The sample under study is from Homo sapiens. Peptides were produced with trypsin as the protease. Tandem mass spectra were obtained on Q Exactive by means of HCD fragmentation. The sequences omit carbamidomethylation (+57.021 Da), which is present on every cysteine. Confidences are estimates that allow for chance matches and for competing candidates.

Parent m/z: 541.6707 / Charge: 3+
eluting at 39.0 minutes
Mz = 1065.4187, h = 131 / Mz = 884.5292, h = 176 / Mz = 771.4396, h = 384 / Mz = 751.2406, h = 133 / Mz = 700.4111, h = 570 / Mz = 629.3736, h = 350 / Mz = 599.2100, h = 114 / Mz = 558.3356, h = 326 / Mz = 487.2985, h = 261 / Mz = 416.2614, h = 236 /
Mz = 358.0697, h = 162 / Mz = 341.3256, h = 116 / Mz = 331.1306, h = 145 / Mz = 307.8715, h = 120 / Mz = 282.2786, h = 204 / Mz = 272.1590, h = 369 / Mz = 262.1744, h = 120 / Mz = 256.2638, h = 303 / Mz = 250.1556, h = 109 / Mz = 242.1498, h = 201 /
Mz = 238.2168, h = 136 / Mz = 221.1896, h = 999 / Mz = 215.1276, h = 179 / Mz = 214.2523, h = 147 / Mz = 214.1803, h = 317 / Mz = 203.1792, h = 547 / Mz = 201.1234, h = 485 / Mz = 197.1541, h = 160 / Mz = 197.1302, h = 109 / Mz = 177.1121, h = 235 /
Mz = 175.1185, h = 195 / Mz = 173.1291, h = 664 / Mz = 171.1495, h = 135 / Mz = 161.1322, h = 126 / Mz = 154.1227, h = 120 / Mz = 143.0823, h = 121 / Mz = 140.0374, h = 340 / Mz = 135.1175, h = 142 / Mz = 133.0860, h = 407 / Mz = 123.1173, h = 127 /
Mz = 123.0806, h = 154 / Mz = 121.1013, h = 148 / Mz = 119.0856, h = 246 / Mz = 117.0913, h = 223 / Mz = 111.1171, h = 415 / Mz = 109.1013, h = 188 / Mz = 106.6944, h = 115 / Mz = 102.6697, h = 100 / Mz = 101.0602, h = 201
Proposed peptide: SLALLGALLAAAAAAAVR (near certain, 99%)
Modified residues: none | Chemical formula: C73H131N21O20 | Bond coverage: 10 of 17 | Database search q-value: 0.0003 | Species: Homo sapiens | Neutral mass: 1621.990 Da | Order taken from the database: S1-L2, L4-L8, A15-V17
Ion assignments:
175.1185	y1
416.2614	y4
487.2985	y5
558.3356	y6
629.3736	y7
700.4111	y8
771.4396	y9
884.5292	y10
201.1234	b2
272.1590	b3
173.1291	a2
242.1498	internal LGA